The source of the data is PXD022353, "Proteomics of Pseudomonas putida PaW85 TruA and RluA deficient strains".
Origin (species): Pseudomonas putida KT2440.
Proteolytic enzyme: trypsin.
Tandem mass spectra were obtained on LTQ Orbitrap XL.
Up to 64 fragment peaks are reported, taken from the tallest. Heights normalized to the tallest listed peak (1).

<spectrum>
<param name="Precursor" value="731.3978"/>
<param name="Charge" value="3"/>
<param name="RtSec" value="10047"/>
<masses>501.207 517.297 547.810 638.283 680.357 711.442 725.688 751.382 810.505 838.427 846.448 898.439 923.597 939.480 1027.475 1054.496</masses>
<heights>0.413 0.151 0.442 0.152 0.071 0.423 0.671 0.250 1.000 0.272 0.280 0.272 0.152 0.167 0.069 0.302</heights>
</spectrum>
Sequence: AGVKEILVISQDTSAYGVDVK
Match confidence: 0.45
Other candidates: AGVKELLVISQDTSAYGVDVK [0.45]
These differ only by I and L, which have the same mass.
Fragment assignments, taking the likeliest candidate: 517.297 (y5) | 680.357 (y6) | 838.427 (y8) | 939.480 (y9) | 1054.496 (y10) | 711.442 (b7) | 810.505 (b8) | 923.597 (b9)